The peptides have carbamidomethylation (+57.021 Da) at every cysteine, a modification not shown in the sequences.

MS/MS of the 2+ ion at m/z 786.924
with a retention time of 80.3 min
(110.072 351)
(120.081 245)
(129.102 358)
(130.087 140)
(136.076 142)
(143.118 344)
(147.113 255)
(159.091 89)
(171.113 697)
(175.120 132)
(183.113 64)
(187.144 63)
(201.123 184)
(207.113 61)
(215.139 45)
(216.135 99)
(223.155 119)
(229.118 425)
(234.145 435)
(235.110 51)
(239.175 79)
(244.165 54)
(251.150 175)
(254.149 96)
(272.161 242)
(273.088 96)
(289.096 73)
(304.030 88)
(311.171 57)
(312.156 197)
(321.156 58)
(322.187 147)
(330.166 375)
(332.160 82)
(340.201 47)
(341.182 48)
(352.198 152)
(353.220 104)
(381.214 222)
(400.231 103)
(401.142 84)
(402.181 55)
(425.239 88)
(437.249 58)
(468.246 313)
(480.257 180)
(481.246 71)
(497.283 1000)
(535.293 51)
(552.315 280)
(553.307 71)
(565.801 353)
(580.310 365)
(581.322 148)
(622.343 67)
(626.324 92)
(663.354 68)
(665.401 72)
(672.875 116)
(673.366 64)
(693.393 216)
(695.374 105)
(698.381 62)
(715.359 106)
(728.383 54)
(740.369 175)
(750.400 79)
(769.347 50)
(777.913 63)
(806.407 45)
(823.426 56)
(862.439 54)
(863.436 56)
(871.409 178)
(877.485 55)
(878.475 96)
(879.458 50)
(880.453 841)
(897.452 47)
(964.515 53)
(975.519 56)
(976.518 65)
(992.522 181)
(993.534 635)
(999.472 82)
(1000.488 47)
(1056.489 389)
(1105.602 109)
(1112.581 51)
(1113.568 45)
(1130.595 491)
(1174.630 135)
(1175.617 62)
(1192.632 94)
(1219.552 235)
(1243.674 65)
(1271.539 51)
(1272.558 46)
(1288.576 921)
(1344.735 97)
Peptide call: VETLHLGQNLSFSK
Confidence in the match: confident
PTMs: none
Elemental formula: C70H113N19O22
Calculated mass: 1571.8308 Da
Share of listed intensity explained: 63%
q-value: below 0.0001
Protein match: DinB family protein (HCBAA847_0779, A0AAI8MN73)
Protein positions: 124-137
Organism: Helicobacter cinaedi
Precursor neutral mass: 1571.833 Da
Assigned peaks: imm H = 110.072, imm F = 120.081, y1-H2O+ = 129.102, y1-NH3+ = 130.087, int LG-CO = 143.118, y1+ = 147.113, int LG = 171.113, int TL-CO = 187.144, a2+ = 201.123, int SF-CO = 207.113, int TL = 215.139, y2-H2O+ = 216.135, int LH-CO = 223.155, b2+ = 229.118, y2+ = 234.145, int SF = 235.110, int LH = 251.150, b3-H2O+ = 312.156, b3+ = 330.166, int TLH = 352.198, y3+ = 381.214, b4-H2O+ = 425.239, y4+ = 468.246, a5+ = 552.315, b10++ = 553.307, y10++ = 565.801, b5+ = 580.310, y5+ = 581.322, y11++ = 622.343, a6+ = 665.401, y12++ = 672.875, b6+ = 693.393, y6+ = 695.374, y13-H2O++ = 728.383, p-H2O++ = 777.913, y7-NH3+ = 806.407, y7+ = 823.426, y8-H2O+ = 862.439, y8-NH3+ = 863.436, b8+ = 878.475, y8+ = 880.453, a9+ = 964.515, y9-H2O+ = 975.519, y9-NH3+ = 976.518, b9+ = 992.522, y9+ = 993.534, b10+ = 1105.602, y10-H2O+ = 1112.581, y10-NH3+ = 1113.568, y10+ = 1130.595, b11-H2O+ = 1174.630, b11-NH3+ = 1175.617, b11+ = 1192.632, y11+ = 1243.674, y12+ = 1344.735

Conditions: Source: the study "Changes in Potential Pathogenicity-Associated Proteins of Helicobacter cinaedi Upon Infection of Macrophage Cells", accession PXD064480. Organism of origin: Helicobacter cinaedi CCUG 18818 = ATCC BAA-847. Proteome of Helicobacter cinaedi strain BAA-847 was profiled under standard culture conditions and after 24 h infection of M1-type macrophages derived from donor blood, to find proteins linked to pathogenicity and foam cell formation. Recorded for this sample: strain: ATCC BAA-847. Digestion of the proteins employed trypsin. Instrument | Q Exactive HF.